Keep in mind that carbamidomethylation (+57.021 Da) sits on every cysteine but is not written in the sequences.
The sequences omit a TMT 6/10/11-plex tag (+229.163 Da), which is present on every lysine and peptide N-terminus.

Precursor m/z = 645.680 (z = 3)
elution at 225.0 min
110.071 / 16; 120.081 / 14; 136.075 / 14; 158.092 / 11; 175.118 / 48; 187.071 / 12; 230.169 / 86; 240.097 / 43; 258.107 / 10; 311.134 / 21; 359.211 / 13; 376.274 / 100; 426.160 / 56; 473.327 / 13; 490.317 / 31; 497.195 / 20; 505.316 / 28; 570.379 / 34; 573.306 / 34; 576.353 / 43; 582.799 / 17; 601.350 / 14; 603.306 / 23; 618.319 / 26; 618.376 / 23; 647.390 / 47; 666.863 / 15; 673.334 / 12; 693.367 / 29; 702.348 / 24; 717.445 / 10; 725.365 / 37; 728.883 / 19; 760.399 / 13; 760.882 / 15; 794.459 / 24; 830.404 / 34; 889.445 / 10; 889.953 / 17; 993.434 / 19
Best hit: EQIKEMDGELER (prob. 90%)
Mods: only the fixed ones | Cleavages seen: 3 of 11 | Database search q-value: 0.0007 | Protein: Uncharacterized protein (CHLRE_04g217914v5, A0A2K3DTF4) | Position in protein: 967-978 | Protein's organism: Chlamydomonas reinhardtii | Precursor neutral mass: 1934.018 Da
Fragment annotation:
- 158.092: y1-NH3
- 175.118: y1
- 230.169: cleaved tag
- 359.211: b1
- 603.306: y5
- 666.863: b7^2+

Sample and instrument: The sample was obtained from Chlamydomonas reinhardtii. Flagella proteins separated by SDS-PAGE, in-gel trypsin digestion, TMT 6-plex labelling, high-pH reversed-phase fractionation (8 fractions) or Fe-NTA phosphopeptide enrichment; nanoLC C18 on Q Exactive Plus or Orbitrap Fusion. Recorded for this sample: method: TMT 6-plex, Q Exactive Plus. Digested with trypsin. Fragmentation mode: HCD.